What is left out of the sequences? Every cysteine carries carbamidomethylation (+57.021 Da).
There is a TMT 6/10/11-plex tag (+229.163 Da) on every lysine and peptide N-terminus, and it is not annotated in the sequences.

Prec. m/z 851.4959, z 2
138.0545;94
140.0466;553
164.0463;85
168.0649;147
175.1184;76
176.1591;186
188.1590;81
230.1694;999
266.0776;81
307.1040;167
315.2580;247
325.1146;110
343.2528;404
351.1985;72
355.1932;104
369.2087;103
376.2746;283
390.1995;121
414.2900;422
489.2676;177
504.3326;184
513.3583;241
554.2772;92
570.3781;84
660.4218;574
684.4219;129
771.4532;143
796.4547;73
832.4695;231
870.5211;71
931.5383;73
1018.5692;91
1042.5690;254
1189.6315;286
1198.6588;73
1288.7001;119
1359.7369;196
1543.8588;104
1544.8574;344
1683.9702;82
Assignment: IAVGNSVGDGVQK
Confidence: secure, 99%
PTMs: only the fixed ones | Matched intensity: 64% | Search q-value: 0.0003 | Taxon: Nematostella vectensis | Precursor neutral mass: 1700.977 Da
Identified fragments:
mz,ion
376.2746,y1
504.3326,y2
660.4218,y4
832.4695,y6
931.5383,y7
1018.5692,y8
1189.6315,y10
1288.7001,y11
1359.7369,y12
343.2528,b1
414.2900,b2
513.3583,b3
570.3781,b4
684.4219,b5
771.4532,b6
870.5211,b7
1042.5690,b9
1198.6588,b11
315.2580,a1
230.1694,cleaved tag

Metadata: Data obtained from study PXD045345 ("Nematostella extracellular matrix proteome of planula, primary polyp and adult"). Species: Nematostella vectensis. Recorded for this sample: material: decellularized mesoglea (extracellular matrix). Proteins were digested with trypsin. Source instrument: Q Exactive.